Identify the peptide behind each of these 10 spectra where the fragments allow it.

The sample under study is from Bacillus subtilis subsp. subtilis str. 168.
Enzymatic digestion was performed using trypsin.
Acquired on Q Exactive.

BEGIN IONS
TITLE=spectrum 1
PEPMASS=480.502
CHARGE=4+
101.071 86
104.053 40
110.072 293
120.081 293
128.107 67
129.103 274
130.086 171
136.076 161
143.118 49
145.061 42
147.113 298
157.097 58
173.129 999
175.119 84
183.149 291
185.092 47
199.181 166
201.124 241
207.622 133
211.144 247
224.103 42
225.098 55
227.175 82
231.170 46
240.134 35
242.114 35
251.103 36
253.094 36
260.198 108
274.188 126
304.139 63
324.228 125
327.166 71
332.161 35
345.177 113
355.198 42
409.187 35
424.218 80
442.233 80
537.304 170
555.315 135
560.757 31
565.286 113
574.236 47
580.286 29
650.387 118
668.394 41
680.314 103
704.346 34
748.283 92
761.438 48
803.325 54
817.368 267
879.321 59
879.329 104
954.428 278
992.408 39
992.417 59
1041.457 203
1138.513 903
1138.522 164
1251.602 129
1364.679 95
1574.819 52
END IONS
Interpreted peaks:
ion	m/z
y1	147.11
y2	260.20
y4	565.29
y5	680.31
y6	817.37
y6++	409.19
y7	954.43
y8	1041.46
y9	1138.51
y10	1251.60
y11	1364.68
y13	1574.82
b2	201.12
b4	345.18
b5	442.23
b6	555.32
b7	668.39
y1-H2O	129.10
y1-NH3	130.09
y9-H2O++	560.76
b3-H2O	240.13
b4-H2O	327.17
b5-H2O	424.22
b6-H2O	537.30
b7-H2O	650.39
a2	173.13
int GS	145.06
int VG	157.10
int PL-CO	183.15
int SP	185.09
int LL-CO	199.18
int PL	211.14
int GSP-H2O	224.10
int SH	225.10
int LL	227.18
int GSP	242.11
int HD	253.09
int PLL	324.23
int GSPL	355.20
int PSHHD	574.24
int PSHHDC[+71.0371]	748.28
immonium M	104.05
immonium H	110.07
Shortlist:
1) TVGSPLLLPSHHDC[+71.0371]MIK, good
Species: Bacillus subtilis

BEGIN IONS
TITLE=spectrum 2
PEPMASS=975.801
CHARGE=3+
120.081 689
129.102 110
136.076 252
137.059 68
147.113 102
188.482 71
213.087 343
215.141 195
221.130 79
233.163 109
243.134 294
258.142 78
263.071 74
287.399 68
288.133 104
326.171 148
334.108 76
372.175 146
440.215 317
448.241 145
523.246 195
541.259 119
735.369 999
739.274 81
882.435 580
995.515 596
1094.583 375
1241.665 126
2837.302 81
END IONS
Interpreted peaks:
ion	m/z
y1	147.11
y4	448.24
y6	735.37
y7	882.44
y8	995.52
y9	1094.58
y10	1241.67
b2	243.13
b3	372.18
y1-H2O	129.10
y2-H2O	258.14
a2	215.14
int PD	213.09
int PW[Trp->Kynurenin]	288.13
int PDL	326.17
int SDM	334.11
int YLY	440.22
int PDLNT	541.26
immonium F	120.08
immonium Y	136.08
Shortlist:
1) IEESDMYLYPDLNTFVIFPW[Trp->Kynurenin]TAEK, tentative

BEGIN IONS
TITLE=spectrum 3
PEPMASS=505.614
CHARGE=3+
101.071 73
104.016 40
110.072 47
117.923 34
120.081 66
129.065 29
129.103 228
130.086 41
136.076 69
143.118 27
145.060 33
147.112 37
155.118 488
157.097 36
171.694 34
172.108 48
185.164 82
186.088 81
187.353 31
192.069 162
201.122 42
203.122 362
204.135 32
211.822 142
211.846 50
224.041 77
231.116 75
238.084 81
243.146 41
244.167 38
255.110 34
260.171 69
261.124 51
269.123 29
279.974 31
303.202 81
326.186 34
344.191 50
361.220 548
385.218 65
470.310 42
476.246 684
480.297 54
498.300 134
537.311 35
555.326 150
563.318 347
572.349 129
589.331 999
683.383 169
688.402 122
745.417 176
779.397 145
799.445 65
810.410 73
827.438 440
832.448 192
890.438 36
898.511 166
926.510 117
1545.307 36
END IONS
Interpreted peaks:
ion	m/z
y2	260.17
y3	361.22
y4	476.25
y5	589.33
y6	688.40
y7	745.42
y8	832.45
b3	385.22
b4	498.30
b5	555.33
b6	683.38
b8	827.44
b9	926.51
y1-NH3	172.11
y2-NH3	243.15
y3-NH3	344.19
b2-NH3	269.12
b4-H2O	480.30
b5-H2O	537.31
b8-NH3	810.41
a4	470.31
a8	799.45
a9	898.51
int GV-CO	129.10
int SG	145.06
int GV	157.10
int GQ	186.09
immonium Q	101.07
Shortlist:
1) ERVIGQSGVLDTAR[Methyl], good
Modified residues: methylation on R14
Chemical formula: C63H111N21O22
Backbone bonds with an ion: 10 of 13
Species: Bacillus subtilis

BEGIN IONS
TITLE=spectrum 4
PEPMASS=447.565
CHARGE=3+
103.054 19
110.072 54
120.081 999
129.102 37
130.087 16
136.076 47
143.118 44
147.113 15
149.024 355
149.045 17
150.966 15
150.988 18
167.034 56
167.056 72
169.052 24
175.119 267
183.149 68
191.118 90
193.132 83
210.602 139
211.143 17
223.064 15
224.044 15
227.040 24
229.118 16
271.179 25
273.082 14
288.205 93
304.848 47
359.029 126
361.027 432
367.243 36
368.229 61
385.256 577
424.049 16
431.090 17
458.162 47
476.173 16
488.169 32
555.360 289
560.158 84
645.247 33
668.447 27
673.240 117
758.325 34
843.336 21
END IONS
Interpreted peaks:
ion	m/z
y1	175.12
y2	288.21
y3	385.26
y3++	193.13
y5	555.36
y6	668.45
b5	560.16
b6	673.24
y2-NH3	271.18
y3-H2O	367.24
y3-NH3	368.23
a2	191.12
a6	645.25
int LP-CO	183.15
int LP	211.14
int DL	229.12
immonium F	120.08
Shortlist:
1) FADSDLIGLPIR plus an aluminium ion in place of three protons (+23.958 Da), site not determined, good
Species: Bacillus subtilis

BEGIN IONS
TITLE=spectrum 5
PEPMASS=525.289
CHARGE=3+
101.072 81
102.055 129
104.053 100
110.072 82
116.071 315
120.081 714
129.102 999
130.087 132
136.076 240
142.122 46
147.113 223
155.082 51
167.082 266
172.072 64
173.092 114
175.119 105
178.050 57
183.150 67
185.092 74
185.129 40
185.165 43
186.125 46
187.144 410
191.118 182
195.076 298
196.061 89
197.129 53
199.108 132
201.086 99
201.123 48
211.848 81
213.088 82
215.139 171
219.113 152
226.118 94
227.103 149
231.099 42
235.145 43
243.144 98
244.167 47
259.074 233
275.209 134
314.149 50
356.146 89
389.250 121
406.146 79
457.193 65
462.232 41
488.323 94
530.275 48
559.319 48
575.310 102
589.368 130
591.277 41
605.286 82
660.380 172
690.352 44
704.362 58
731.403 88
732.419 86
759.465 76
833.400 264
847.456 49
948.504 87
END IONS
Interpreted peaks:
ion	m/z
y1	147.11
y2	275.21
y5	660.38
y6	759.47
y1-H2O	129.10
y1-NH3	130.09
immonium E	102.06
immonium M	104.05
Shortlist:
1) KVPEETMVE[Methyl]ELKK, speculative
2) KVPEETMVEE[Methyl]LKK, speculative
The site of the modification is ambiguous.

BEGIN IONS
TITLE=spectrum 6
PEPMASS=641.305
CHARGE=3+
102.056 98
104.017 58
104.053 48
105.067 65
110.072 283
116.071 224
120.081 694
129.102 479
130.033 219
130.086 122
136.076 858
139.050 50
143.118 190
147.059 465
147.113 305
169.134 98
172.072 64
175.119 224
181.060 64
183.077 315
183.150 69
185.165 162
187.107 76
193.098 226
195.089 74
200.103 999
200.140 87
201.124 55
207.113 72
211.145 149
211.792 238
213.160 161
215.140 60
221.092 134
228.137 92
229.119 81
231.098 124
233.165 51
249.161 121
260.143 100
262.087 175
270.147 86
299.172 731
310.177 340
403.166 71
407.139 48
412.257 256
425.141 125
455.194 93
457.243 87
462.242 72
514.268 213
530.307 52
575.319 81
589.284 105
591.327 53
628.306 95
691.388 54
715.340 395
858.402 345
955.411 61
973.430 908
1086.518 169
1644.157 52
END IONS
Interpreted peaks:
ion	m/z
y1	147.11
y2	310.18
y3	457.24
y4	514.27
y5	628.31
y6	715.34
y7	858.40
y8	973.43
y9	1086.52
b2	200.10
b3	299.17
b4	412.26
b5	575.32
y1-H2O	129.10
y1-NH3	130.09
y8-H2O	955.41
b2-NH3	183.08
int NG	172.07
int VL-CO	185.17
int QV-CO	200.14
int ID-CO	201.12
int VL	213.16
int QV	228.14
int ID	229.12
int E[+14.0157]S	231.10
int SC[+71.0371]	262.09
int C[+71.0371]ID	403.17
immonium F	120.08
immonium Y	136.08
Shortlist:
1) AQVLYSC[+71.0371]IDE[+14.0157]SNGFYK, tentative

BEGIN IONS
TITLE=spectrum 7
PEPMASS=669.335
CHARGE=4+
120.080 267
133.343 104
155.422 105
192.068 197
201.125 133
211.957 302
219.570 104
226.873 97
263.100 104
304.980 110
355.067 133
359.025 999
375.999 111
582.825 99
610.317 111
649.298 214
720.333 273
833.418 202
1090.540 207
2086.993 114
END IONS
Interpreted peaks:
ion	m/z
y5	649.30
y6	720.33
y7	833.42
y10	1090.54
b6-H2O	610.32
Shortlist:
1) ESIAQVAAISAADEEVGSLIAE[Methyl]AMER, speculative
2) ESIAQVAAISAADEEVGSLIAEAME[Methyl]R, speculative
The site of the modification is ambiguous.

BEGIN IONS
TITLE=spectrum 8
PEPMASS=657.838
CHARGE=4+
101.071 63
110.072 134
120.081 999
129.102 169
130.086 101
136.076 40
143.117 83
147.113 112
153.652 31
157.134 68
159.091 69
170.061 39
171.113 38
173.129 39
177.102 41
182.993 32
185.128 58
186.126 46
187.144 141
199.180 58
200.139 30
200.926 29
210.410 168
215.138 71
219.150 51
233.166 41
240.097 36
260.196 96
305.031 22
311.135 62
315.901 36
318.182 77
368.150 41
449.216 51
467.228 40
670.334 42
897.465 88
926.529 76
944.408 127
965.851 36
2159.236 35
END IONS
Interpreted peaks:
ion	m/z
y1	147.11
y2	260.20
y8	926.53
b4	467.23
b8	944.41
y1-H2O	129.10
y1-NH3	130.09
b4-H2O	449.22
int AV-CO	143.12
int AV	171.11
immonium Q	101.07
immonium H	110.07
immonium F	120.08
Shortlist:
1) E[Methyl]SHVSFDQFLEQAAVHSTELVLK, tentative

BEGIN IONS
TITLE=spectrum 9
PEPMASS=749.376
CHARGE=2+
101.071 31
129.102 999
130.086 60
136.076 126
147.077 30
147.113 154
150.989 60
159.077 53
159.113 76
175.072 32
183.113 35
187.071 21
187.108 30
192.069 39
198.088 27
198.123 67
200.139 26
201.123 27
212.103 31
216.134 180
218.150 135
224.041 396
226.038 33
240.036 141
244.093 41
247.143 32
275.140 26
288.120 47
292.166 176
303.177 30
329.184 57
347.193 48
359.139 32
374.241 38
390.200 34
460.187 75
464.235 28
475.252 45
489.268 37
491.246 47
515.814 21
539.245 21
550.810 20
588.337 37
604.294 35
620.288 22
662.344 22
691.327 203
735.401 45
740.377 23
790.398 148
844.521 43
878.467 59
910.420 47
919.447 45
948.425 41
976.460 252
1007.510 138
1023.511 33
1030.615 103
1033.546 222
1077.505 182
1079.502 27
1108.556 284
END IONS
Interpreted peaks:
ion	m/z
y1	147.11
y2	218.15
y3	347.19
y4	475.25
y5	588.34
y6	735.40
y7	878.47
y8	1007.51
y9	1108.56
y11++	662.34
b2	175.07
b4	390.20
b5	491.25
b6	620.29
b8	910.42
b9	1023.51
y1-H2O	129.10
y1-NH3	130.09
y2-H2O	200.14
y2-NH3	201.12
y3-H2O	329.18
b3-H2O	244.09
a2	147.08
p-H2O++	740.38
immonium Q	101.07
Shortlist:
1) SSSKTEE[Methyl]FLQEAK, good
Modified residues: methylation on E7
Chemical formula: C64H104N16O25
Backbone bonds with an ion: 10 of 12
Species: Bacillus subtilis

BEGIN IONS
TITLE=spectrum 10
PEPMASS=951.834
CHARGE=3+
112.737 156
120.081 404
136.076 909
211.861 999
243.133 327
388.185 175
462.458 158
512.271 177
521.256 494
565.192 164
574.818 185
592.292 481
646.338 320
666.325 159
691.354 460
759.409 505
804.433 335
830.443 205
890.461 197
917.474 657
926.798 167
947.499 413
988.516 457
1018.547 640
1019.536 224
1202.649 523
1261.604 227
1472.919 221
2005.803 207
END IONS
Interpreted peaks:
ion	m/z
y5	521.26
y6	592.29
y7	691.35
y8	804.43
y9	947.50
y10	1018.55
y12	1202.65
b2	243.13
b8	890.46
b3-H2O	388.19
immonium Y	136.08
Shortlist:
1) ELYQATAIYSANAAAIAIAE[Methyl]IVAGSETK, tentative